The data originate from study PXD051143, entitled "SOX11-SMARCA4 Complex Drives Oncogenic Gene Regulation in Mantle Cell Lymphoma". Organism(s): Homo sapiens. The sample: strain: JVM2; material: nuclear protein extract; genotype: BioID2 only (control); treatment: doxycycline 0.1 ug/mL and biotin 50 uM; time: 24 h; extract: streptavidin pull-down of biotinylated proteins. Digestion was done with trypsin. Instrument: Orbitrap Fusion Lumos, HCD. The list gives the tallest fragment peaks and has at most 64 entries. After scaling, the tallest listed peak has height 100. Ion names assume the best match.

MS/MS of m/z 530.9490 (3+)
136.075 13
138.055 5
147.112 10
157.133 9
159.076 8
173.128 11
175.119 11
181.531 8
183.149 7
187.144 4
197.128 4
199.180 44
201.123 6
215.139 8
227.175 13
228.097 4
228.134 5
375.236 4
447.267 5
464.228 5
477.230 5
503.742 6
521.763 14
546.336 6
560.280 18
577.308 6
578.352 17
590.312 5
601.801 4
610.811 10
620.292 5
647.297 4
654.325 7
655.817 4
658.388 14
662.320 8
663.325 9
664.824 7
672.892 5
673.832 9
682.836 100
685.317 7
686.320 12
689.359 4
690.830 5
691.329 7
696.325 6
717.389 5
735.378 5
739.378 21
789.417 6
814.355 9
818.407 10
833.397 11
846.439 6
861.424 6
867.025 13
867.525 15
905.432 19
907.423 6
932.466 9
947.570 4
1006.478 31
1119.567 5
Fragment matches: y1 175.12 | int TL-28 187.14 | int TL-18 197.13 | a2 199.18 | int TL 215.14 | b2 227.18 | y8^2 503.74 | y9^2 560.28 | y10-18^2 601.80 | y10^2 610.81 | y11^2 654.33 | y12-18^2 673.83 | y12^2 682.84 | y5 689.36 | y13^2 739.38 | y6 818.41 | y7 905.43 | y8 1006.48 | y9 1119.57
Ranked matches: {"LLGSTLTSEEKQER": 0.99}
Modifications: none
Molecular formula: C66H115N19O26
Mass error: -0.6 ppm
Share of listed intensity explained: 49%
Bond coverage: 10 of 13
From protein: Actin-related protein 5 (ACTR5, Q9H9F9)
Location: 284-297
Protein's organism: Homo sapiens
Observed mass: 1589.825 Da
Order taken from the database: E10-E13